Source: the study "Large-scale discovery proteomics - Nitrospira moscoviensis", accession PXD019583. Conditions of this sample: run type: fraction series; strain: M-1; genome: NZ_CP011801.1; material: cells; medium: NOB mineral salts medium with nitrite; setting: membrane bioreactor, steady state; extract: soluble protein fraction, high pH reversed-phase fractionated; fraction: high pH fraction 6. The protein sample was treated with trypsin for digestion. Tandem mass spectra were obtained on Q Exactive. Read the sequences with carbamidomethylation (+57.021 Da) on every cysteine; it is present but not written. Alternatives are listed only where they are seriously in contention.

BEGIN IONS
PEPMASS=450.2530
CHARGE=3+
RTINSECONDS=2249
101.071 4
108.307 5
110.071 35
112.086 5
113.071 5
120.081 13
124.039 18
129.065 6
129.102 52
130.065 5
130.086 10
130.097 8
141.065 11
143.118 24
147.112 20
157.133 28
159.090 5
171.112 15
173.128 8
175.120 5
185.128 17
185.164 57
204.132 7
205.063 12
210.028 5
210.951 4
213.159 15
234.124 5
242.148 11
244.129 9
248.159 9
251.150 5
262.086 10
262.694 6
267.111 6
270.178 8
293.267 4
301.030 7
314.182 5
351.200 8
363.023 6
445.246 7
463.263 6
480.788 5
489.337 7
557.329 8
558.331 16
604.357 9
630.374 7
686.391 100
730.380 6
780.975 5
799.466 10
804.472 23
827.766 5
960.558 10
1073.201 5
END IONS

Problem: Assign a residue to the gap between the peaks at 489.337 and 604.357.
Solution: The distance between the peaks is 115.020, which fits the residue mass of aspartate (D), 115.027.

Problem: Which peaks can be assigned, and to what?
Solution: y1-H2O 129.102, y1-NH3 130.086, y1 147.112, a2 157.133, b2 185.128, b3 242.148, int(GVS) 244.129, y2 248.159, int(GM(+15.99)G) 262.086, y9++ 480.788, y4 489.337, y5 604.357, y7 804.472, y9 960.558

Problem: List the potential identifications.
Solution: LAGM(+15.99)GVSIDKLTK
Assignment confidence: 99%
Lower-ranked matches: none

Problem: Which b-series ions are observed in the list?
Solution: b2 and b3.

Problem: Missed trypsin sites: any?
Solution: The peptide has 1, after K10.